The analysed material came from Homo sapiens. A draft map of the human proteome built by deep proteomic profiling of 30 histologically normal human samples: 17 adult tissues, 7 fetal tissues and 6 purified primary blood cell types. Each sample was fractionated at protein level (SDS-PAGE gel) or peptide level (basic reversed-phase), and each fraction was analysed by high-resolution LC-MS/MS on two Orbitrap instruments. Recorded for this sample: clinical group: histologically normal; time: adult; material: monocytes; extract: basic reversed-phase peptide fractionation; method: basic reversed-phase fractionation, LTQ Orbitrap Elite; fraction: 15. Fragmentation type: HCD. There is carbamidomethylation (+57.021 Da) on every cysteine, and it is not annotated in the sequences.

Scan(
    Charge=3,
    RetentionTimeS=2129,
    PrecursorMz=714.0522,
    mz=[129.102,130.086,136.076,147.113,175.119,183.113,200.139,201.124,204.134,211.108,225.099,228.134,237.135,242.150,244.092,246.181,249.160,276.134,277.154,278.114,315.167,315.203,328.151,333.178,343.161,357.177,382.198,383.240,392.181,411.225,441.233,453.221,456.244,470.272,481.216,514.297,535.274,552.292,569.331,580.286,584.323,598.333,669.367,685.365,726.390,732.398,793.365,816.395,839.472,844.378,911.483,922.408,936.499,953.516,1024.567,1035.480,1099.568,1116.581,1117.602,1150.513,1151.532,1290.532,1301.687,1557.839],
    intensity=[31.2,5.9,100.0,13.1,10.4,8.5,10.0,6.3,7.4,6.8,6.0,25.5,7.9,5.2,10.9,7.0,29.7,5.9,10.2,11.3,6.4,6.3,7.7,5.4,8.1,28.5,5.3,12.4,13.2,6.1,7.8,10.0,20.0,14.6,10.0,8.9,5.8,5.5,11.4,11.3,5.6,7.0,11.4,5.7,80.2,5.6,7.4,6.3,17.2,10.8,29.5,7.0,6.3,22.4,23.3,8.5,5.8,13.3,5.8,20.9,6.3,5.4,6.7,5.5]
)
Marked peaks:
- y1-H2O, 129.102
- y1-NH3, 130.086
- imm(Y), 136.076
- y1, 147.113
- a2, 200.139
- b2-NH3, 211.108
- internal-SH, 225.099
- b2, 228.134
- internal-HV, 237.135
- internal-LGA, 242.150
- internal-NE, 244.092
- y2, 246.181
- internal-IY-CO, 249.160
- internal-IY, 277.154
- internal-YN, 278.114
- internal-PTE, 328.151
- internal-NEV, 343.161
- b3, 357.177
- y3, 383.240
- internal-PTEI, 441.233
- b4, 456.244
- y4, 470.272
- y5, 598.333
- y6, 669.367
- y7, 726.390
- y8, 839.472
- b8, 911.483
- y9-NH3, 936.499
- y9, 953.516
- b9, 1024.567
- y10, 1116.581
Hits:
* INEVKPTEIYNLGAQSHVK 0.99
Mods: none
Molecular formula: C95H154N26O30
Intensity explained: 70%
Protein: GDP-mannose 4,6 dehydratase (GMDS, O60547)
Neutral mass: 2139.135 Da
Residues the ladder does not order: I1-N2, K5-E8